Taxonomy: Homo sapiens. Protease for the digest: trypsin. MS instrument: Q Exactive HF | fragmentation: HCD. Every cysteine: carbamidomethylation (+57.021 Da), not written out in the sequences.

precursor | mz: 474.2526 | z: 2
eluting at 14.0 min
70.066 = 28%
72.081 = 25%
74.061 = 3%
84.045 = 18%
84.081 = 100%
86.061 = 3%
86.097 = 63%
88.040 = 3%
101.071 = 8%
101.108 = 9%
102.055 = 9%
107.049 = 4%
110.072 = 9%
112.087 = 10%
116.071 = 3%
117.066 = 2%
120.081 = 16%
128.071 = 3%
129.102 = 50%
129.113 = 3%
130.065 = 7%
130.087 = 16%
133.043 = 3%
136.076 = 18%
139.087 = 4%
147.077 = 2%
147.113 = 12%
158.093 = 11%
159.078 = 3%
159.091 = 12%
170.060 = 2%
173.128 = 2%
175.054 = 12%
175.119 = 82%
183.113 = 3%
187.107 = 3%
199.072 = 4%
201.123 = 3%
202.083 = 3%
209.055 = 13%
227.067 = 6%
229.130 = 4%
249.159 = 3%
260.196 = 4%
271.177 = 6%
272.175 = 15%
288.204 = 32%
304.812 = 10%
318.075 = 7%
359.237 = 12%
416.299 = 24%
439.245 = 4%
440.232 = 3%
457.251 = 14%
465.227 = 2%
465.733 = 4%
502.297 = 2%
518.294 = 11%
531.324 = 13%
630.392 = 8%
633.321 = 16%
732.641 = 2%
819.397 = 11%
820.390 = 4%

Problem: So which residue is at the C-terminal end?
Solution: R (arginine).

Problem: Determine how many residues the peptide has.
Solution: Length: 7 residues.

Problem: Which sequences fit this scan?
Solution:
1. KWDTEIR (98%)

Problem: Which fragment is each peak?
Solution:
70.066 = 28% [n/a]
72.081 = 25% [n/a]
74.061 = 3% [Imm-T]
84.045 = 18% [Imm-E-18]
84.081 = 100% [Imm-K-17]
86.061 = 3% [n/a]
86.097 = 63% [Imm-L/I]
88.040 = 3% [Imm-D]
101.071 = 8% [n/a]
101.108 = 9% [a1]
102.055 = 9% [Imm-E]
107.049 = 4% [n/a]
110.072 = 9% [n/a]
112.087 = 10% [Imm-R-17]
116.071 = 3% [n/a]
117.066 = 2% [n/a]
120.081 = 16% [n/a]
128.071 = 3% [n/a]
129.102 = 50% [n/a]
129.113 = 3% [Imm-R]
130.065 = 7% [n/a]
130.087 = 16% [n/a]
133.043 = 3% [n/a]
136.076 = 18% [n/a]
139.087 = 4% [n/a]
147.077 = 2% [n/a]
147.113 = 12% [n/a]
158.093 = 11% [y1-17]
159.078 = 3% [n/a]
159.091 = 12% [Imm-W]
170.060 = 2% [n/a]
173.128 = 2% [n/a]
175.054 = 12% [n/a]
175.119 = 82% [y1]
183.113 = 3% [n/a]
187.107 = 3% [n/a]
199.072 = 4% [n/a]
201.123 = 3% [n/a]
202.083 = 3% [n/a]
209.055 = 13% [n/a]
227.067 = 6% [n/a]
229.130 = 4% [n/a]
249.159 = 3% [n/a]
260.196 = 4% [n/a]
271.177 = 6% [y2-17]
272.175 = 15% [n/a]
288.204 = 32% [y2]
304.812 = 10% [n/a]
318.075 = 7% [n/a]
359.237 = 12% [n/a]
416.299 = 24% [n/a]
439.245 = 4% [n/a]
440.232 = 3% [n/a]
457.251 = 14% [n/a]
465.227 = 2% [n/a]
465.733 = 4% [n/a]
502.297 = 2% [n/a]
518.294 = 11% [y4]
531.324 = 13% [n/a]
630.392 = 8% [n/a]
633.321 = 16% [y5]
732.641 = 2% [n/a]
819.397 = 11% [y6]
820.390 = 4% [n/a]

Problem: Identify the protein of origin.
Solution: Phosphatidylinositol 4-phosphate 3-kinase C2 domain-containing subunit alpha (PIK3C2A, O00443), residues 498 to 504.